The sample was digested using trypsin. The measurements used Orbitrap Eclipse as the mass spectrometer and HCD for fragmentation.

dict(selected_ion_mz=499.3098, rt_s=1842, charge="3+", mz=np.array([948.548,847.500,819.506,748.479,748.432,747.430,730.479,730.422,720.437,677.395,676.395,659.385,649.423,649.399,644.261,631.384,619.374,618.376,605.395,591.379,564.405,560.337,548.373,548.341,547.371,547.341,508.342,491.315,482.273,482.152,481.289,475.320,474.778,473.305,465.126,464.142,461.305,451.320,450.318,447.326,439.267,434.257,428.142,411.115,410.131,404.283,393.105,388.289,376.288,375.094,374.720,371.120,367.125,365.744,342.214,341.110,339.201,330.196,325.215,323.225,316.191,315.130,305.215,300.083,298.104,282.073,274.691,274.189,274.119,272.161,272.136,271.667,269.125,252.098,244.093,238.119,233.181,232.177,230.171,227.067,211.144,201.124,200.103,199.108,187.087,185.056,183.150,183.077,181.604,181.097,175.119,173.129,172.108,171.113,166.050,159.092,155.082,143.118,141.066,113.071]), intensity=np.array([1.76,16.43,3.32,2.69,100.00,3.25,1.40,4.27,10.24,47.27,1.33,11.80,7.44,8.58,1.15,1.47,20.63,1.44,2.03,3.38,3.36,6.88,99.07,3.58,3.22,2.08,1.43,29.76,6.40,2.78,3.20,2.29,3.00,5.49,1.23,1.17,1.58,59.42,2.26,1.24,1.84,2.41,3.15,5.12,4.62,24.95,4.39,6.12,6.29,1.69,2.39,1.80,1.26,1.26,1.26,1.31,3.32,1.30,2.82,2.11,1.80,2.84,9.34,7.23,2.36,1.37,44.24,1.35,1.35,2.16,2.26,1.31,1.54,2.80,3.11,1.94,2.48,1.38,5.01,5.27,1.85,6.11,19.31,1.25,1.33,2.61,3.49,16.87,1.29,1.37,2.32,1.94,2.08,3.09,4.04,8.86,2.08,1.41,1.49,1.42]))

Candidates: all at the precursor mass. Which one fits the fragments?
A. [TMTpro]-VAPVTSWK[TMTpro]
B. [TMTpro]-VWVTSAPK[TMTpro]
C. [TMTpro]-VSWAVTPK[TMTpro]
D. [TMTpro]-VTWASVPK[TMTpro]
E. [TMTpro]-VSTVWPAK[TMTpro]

[TMTpro]-VSWAVTPK[TMTpro] (C). Matched ions (b and y): 3 for A, 5 for B, 11 for C, 5 for D and 3 for E.

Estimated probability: 0.99
Peaks accounted for:
mz,ion
143.118,int AV-CO
159.092,imm(W)
171.113,int AV
173.129,int VT-CO
181.097,int TP-H2O
199.108,int TP
201.124,int VT
272.161,int AVT
274.119,int SW
274.691,y2++
305.215,cleaved tag
325.215,y3++
365.744,y4-H2O++
376.288,a1
404.283,b1
451.320,y1
473.305,b2-H2O
491.315,b2
548.373,y2
649.399,a3
649.423,y3
659.385,b3-H2O
677.395,b3
720.437,a4
730.422,b4-H2O
730.479,y4-H2O
748.432,b4
819.506,a5
847.500,b5
948.548,b6